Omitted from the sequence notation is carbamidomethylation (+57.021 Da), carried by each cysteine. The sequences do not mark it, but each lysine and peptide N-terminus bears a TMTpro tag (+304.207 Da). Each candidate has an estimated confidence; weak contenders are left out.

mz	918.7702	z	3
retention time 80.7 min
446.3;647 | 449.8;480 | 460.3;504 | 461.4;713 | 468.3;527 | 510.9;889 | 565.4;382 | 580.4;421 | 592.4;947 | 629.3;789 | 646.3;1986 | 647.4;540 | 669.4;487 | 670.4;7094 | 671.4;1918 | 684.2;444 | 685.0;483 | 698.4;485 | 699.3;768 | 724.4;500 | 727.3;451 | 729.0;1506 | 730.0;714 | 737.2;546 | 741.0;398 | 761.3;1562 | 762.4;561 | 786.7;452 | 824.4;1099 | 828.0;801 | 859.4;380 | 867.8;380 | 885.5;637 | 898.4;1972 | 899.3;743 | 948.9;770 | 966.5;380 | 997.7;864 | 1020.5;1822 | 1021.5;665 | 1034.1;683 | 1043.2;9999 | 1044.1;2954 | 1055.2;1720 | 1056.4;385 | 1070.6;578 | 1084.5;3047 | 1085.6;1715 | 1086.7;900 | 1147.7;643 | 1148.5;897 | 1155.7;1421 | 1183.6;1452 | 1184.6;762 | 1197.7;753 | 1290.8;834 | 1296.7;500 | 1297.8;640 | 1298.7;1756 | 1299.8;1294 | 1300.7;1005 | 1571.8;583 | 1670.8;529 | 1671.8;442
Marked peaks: 460.3: y3 +VWR | 646.3: y5 +GE | 761.3: y6 +D | 898.4: y7 +H | 449.8: y7^2+ | 1084.5: y8 +W | 1296.7: y10 +LV | 729.0: y11^2+ +C | 1043.2: y17^2+ | 468.3: b1 +Y | 670.4: b3 +SD | 824.4: b5 +PG | 1020.5: b7 +PV | 510.9: b7^2+ | 1298.7: b9 +YD | 1670.8: b12 +CLV | 997.7: b14^2+ +WH | 1055.2: b15^2+ +D | 1197.7: b18^2+ +GEV | 1290.8: b19^2+ +W | 629.3: y5-NH3 | 1034.1: y17-H2O^2+ | 592.4: y9^2+ or b8^2+ | 1183.6: y9 or b8 | 647.4: y5 13C | 671.4: b3 13C | 762.4: y6 13C | 899.3: y7 13C | 1021.5: b7 13C | 1085.6: y8 13C | 1299.8: b9 13C | 1671.8: b12 13C
Plausible peptides:
  YSDPGPVYDCLVWHDGEVWR [99%]
Molecular formula: C120[13C]7H177N29[15N]2O36S; Precursor error: +0.7 ppm; Intensity explained: 70%; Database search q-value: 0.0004; Protein: Tripeptidyl-peptidase 2 (TPP2, P29144); Protein positions: 188-207; Species: Homo sapiens; Residues whose order the peaks leave open: S2-D3, P4-G5, P6-V7, Y8-D9, L11-V12, G16-E17

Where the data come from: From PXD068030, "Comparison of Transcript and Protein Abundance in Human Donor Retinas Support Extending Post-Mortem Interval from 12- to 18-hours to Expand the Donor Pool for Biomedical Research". Material from Homo sapiens was analysed. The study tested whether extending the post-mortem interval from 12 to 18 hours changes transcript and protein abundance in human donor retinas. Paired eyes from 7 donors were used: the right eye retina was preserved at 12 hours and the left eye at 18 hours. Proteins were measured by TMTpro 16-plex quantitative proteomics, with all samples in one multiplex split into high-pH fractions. Experimental condition: material: retina (macular punch inferior to fovea); mixed in multiplex: post-mortem interval 12 h and 18 h, 7 donors; fraction: high pH fraction 22% acetonitrile. Enzyme: trypsin. Acquisition: CID on Orbitrap Eclipse. Fragment tolerance: 0.5 m/z.